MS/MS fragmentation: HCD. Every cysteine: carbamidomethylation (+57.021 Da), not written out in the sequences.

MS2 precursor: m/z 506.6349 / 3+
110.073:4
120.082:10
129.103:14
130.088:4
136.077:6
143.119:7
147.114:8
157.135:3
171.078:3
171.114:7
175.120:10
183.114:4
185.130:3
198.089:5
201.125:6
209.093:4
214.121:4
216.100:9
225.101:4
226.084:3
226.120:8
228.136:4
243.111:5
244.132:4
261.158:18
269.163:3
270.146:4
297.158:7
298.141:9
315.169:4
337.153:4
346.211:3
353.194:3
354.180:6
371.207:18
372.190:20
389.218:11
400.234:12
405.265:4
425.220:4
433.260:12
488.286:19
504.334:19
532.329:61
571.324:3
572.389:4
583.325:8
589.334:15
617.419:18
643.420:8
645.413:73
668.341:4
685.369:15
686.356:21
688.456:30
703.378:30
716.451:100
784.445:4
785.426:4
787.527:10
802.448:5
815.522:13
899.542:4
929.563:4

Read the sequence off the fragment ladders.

The uncharged mass of the precursor at m/z 506.6349 (3+) is 1516.883 Da.

y series, C-terminal residue first, counted from water plus a proton (19.018):
y1 147.114: +128.096 = K
y2 261.158: +114.044 = N
y3 389.218: +128.060 = Q
y4 488.286: +99.068 = V
y5 589.334: +101.048 = T
y6 703.378: +114.044 = N
y7 802.448: +99.070 = V
Last y ion to MH+: 715.44 = a gap of unknown composition

The b series is read from the N-terminus and starts from a proton (1.007):
b ion 433.260: +432.253 = a gap of unknown composition
b ion 532.329: +99.069 = V
b ion 645.413: +113.084 = L/I
b ion 716.451: +71.038 = A
b ion 815.522: +99.071 = V
b ion 929.563: +114.041 = N

That gives <gap 432.253>VLAVNTVQNK; these steps do not settle the rest. L stands for leucine or isoleucine, which have the same mass.

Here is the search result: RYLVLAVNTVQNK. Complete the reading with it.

RYL accounts for the 432.253 gap (calc. 432.249).
The whole peptide comes to 1516.873 Da, against 1516.883 measured.

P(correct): 99%
Peak assignments: y_1 147.114, y_2 261.158, y_3 389.218, y_4 488.286, y_5 589.334, y_6 703.378, y_7 802.448, b_3 433.260, b_4 532.329, b_5 645.413, b_6 716.451, b_7 815.522, b_8 929.563, y_1-H2O 129.103, y_1-NH3 130.088, y_2-NH3 244.132, y_3-H2O 371.207, y_3-NH3 372.190, y_5-H2O 571.324, y_6-H2O 685.369, y_6-NH3 686.356, y_7-NH3 785.426, a_3 405.265, a_4 504.334, a_5 617.419, a_6 688.456, a_7 787.527, int. AV-CO 143.119, int. LA-CO 157.135, int. AV 171.114, int. TV-H2O 183.114, int. LA 185.130, int. NT-H2O 198.089, int. TV 201.125, int. VN 214.121, int. NT 216.100, int. VQ 228.136, int. QN 243.111, int. VNT-H2O 297.158, int. VNT 315.169, Y immonium 136.077